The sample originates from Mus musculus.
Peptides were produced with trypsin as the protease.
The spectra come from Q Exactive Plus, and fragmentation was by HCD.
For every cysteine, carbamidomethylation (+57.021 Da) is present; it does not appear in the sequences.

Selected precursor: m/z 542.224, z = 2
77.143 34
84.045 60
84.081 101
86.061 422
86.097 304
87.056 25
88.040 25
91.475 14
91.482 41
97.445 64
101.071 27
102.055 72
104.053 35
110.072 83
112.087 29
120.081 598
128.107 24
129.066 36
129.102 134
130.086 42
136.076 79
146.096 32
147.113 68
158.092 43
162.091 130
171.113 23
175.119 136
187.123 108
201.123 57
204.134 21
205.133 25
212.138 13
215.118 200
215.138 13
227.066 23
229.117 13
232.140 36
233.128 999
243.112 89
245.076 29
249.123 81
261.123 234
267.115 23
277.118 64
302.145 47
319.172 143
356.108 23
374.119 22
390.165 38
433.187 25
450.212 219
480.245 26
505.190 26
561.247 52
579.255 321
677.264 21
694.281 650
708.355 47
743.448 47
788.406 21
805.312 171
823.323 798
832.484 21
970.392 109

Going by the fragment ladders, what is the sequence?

Precursor (2+) at m/z 542.224: neutral mass 1082.433 Da.

Here is the y series, read from the C-terminus and starting from water plus a proton (19.018):
y1 175.119: +156.101 = R
y2 232.140: +57.021 = G
y3 319.172: +87.032 = S
y4 450.212: +131.040 = M
y5 579.255: +129.043 = E
y6 694.281: +115.026 = D
y7 823.323: +129.042 = E
y8 970.392: +147.069 = F
From the last y ion to the intact peptide (MH+): 113.05 = A with the terminal +42.01

b series, N-terminal residue first, counted from a proton (1.007):
b2 261.123: +260.116 = possibly L/I + M(+15.99), or P + Y
b3 390.165: +129.042 = E
b4 505.190: +115.025 = D

Matched to (+42.01)-AFEDEMSGR, 1082.434 Da calc.

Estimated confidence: 85%
Annotated peaks: imm(E-H2O) = 84.045; a1 = 86.061; imm(D) = 88.040; imm(E) = 102.055; imm(M) = 104.053; imm(R-NH3) = 112.087; imm(F) = 120.081; y1-NH3 = 158.092; y1 = 175.119; internal ED-H2O = 227.066; y2 = 232.140; a2 = 233.128; b2-H2O = 243.112; internal ED = 245.076; internal FE-CO = 249.123; b2 = 261.123; internal FE = 277.118; y3-NH3 = 302.145; y3 = 319.172; internal EDE-H2O = 356.108; internal EDE = 374.119; b3 = 390.165; y4-NH3 = 433.187; y4 = 450.212; b4 = 505.190; y5-H2O = 561.247; y5 = 579.255; y6 = 694.281; y7-H2O = 805.312; y7 = 823.323; y8 = 970.392